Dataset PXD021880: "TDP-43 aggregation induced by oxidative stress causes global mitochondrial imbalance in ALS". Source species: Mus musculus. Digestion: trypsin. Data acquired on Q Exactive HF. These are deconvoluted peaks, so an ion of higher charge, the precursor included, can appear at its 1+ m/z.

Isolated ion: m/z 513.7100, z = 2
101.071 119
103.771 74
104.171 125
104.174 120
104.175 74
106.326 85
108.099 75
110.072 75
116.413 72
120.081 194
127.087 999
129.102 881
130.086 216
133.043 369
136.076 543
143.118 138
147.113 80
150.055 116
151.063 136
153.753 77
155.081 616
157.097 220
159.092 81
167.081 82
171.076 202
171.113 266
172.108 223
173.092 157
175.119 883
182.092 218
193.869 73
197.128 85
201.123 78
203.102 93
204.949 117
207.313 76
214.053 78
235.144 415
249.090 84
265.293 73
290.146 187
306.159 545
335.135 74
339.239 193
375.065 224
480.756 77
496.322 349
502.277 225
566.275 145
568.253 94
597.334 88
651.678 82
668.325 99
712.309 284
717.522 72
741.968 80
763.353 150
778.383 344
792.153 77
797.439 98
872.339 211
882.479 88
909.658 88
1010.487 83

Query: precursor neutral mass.
In daltons, 1025.405, from (m/z − 1.00728) × 2.

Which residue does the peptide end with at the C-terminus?
R, that is, arginine.

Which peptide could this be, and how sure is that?
GPC[Carbamidomethyl]GSFDMR, probability 0.99

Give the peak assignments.
120.081: imm. F
127.087: a2
133.043: imm. C(cam)
155.081: b2
175.119: y1
306.159: y2
568.253: y4
712.309: y6
872.339: y7